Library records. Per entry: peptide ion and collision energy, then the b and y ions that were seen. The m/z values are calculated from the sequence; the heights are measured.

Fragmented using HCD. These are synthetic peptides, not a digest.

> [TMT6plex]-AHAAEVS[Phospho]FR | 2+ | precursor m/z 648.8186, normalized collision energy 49
BEGIN PEAKS
709.3831 [1600] [b5]
580.3405 [3401] [b4]
509.3033 [6401] [b3]
438.2662 [10000] [b2]
355.1952 [1500] [b5 2+]
322.1874 [2200] [y2]
301.2073 [9399] [b1]
290.6739 [2100] [b4 2+]
175.1190 [9902] [y1]
END PEAKS

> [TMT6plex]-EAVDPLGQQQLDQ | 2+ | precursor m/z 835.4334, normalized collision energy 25
BEGIN PEAKS
1523.7903 [500] [b12]
1408.7633 [1100] [b11]
1295.6793 [2100] [b10]
1167.6207 [2900] [b9]
1141.5483 [500] [y10]
1039.5621 [5400] [b8]
1026.5215 [1600] [y9]
911.5035 [2500] [b7]
854.4821 [8101] [b6]
816.3846 [800] [y7]
759.3632 [300] [y6]
741.3980 [700] [b5]
644.3453 [10000] [b4]
631.3046 [1400] [y5]
529.3184 [3899] [b3]
503.2460 [1600] [y4]
430.2499 [800] [b2]
375.1874 [2000] [y3]
359.2128 [600] [b1]
262.1034 [3701] [y2]
147.0764 [2500] [y1]
END PEAKS

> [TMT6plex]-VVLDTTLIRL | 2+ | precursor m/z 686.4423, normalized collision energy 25
BEGIN PEAKS
1084.6815 [222] [b8]
1043.6459 [2000] [y9]
971.5975 [778] [b7]
944.5775 [889] [y8]
858.5134 [555] [b6]
831.4935 [667] [y7]
757.4657 [222] [b5]
716.4665 [9668] [y6]
656.4180 [10000] [b4]
620.8950 [4556] [b9 2+]
615.4188 [222] [y5]
541.3911 [889] [b3]
514.3712 [222] [y4]
428.3070 [2000] [b2]
401.2871 [222] [y3]
329.2386 [4778] [b1]
288.2030 [555] [y2]
END PEAKS

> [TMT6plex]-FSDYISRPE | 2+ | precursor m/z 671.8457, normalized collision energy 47
BEGIN PEAKS
966.4527 [200] [y8]
942.4770 [200] [b6]
879.4207 [100] [y7]
855.4450 [300] [b5]
764.3937 [1600] [y6]
742.3609 [2100] [b4]
601.3304 [200] [y5]
579.2976 [10000] [b3]
488.2463 [500] [y4]
464.2707 [800] [b2]
401.2143 [400] [y3]
377.2386 [1400] [b1]
245.1132 [5898] [y2]
148.0604 [200] [y1]
END PEAKS

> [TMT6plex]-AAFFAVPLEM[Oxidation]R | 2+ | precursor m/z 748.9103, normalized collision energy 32
BEGIN PEAKS
1322.7017 [200] [b10]
1196.6133 [700] [y10]
1175.6663 [2100] [b9]
1125.5762 [800] [y9]
1046.6237 [700] [b8]
978.5077 [800] [y8]
836.4868 [10000] [b6]
831.4393 [600] [y7]
760.4022 [400] [y6]
737.4184 [5801] [b5]
666.3813 [2400] [b4]
661.3338 [1400] [y5]
519.3129 [3101] [b3]
372.2444 [3401] [b2]
322.1544 [2400] [y2]
301.2073 [3501] [b1]
175.1190 [2100] [y1]
END PEAKS